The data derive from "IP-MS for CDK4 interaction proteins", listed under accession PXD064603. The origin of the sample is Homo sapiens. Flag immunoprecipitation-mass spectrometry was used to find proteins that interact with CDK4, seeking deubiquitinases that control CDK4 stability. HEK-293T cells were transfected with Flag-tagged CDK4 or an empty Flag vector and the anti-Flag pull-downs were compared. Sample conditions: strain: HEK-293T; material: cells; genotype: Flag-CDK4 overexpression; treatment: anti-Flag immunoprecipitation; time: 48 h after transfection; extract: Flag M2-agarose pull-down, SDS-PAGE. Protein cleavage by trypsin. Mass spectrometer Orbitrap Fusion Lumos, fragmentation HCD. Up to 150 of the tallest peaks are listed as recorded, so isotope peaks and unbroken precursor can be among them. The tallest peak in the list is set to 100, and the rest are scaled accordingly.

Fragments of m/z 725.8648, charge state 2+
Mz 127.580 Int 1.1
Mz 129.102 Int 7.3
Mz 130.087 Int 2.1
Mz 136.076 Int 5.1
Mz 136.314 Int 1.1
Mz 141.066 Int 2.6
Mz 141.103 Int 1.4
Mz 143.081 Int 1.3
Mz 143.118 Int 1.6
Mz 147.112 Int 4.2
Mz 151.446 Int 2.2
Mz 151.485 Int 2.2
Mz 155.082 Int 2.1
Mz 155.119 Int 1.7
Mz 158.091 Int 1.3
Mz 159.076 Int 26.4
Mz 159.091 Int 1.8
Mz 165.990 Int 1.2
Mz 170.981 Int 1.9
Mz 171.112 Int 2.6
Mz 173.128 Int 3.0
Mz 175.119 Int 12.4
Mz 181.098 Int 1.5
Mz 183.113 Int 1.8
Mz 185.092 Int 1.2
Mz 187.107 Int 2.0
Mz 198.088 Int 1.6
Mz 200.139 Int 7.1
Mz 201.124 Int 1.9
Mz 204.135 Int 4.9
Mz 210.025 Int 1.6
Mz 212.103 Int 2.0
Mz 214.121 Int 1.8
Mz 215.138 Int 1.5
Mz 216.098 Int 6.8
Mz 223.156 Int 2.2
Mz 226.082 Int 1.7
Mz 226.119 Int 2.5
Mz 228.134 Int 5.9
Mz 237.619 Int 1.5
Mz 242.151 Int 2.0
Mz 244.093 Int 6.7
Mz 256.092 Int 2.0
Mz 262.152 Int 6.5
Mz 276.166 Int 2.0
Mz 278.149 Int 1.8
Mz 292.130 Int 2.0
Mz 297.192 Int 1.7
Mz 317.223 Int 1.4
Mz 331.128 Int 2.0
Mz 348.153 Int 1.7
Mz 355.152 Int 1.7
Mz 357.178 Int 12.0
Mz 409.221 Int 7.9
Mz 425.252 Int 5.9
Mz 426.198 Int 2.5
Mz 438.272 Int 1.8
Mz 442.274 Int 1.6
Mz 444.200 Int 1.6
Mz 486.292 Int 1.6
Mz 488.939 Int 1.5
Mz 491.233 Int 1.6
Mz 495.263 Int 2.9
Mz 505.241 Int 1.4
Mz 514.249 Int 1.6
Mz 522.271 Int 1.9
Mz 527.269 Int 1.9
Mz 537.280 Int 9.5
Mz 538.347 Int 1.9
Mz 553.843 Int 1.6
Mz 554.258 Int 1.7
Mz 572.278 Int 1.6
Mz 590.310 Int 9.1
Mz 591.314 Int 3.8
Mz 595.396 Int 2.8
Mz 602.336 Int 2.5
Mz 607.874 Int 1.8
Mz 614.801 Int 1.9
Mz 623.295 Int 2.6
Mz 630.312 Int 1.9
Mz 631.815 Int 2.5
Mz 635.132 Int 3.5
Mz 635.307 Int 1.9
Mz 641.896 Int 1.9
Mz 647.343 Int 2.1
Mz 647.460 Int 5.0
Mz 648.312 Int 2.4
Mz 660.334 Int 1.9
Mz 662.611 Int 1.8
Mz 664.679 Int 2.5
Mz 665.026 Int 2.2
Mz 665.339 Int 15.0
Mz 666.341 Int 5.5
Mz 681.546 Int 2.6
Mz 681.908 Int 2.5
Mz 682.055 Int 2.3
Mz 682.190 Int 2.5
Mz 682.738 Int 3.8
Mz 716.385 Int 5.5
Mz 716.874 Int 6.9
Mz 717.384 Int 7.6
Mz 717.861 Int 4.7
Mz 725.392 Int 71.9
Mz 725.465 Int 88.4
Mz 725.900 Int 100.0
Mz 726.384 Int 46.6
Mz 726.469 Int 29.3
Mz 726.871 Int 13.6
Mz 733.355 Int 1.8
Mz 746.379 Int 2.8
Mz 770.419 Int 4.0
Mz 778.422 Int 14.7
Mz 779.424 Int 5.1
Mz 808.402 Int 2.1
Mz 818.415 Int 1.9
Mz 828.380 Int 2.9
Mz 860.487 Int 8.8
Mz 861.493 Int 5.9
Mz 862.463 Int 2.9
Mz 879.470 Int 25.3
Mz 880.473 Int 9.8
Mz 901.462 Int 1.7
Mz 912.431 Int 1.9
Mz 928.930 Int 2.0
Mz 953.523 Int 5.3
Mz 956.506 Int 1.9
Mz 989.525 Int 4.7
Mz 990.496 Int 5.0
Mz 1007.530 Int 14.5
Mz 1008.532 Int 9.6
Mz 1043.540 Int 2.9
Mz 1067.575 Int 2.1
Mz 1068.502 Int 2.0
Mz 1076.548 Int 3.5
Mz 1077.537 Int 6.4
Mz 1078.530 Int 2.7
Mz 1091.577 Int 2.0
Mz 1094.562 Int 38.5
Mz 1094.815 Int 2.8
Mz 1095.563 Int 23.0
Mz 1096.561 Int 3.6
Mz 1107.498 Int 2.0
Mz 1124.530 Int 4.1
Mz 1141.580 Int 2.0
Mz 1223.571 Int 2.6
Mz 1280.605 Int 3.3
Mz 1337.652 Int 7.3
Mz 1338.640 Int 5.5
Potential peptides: {"[Carbamidomethyl]-LGESQTLQQFSR": "60%", "LGE[Carbamidomethyl]SQTLQQFSR": "15%"}
The peaks do not settle the modification site.
Precursor neutral mass: 1449.715 Da
Labelled peaks, taking the likeliest candidate:
mz,ion
143.118,a1+
158.091,y1-NH3+
171.112,b1+
175.119,y1+
198.088,int. SQ-H2O
200.139,a2+
215.138,int. TL
216.098,int. SQ
228.134,b2+
242.151,int. LQ
262.152,y2+
357.178,b3+
409.221,y3+
426.198,b4-H2O+
495.263,y8-H2O++
537.280,y4+
554.258,b5-H2O+
631.815,y11-H2O++
648.312,y5-NH3+
665.339,y5+
666.341,y5+ 13C
778.422,y6+
779.424,y6+ 13C
879.470,y7+
880.473,y7+ 13C
989.525,y8-H2O+
990.496,y8-NH3+
1007.530,y8+
1008.532,y8+ 13C
1076.548,y9-H2O+
1077.537,y9-NH3+
1094.562,y9+
1095.563,y9+ 13C
1096.561,y9+ 13C2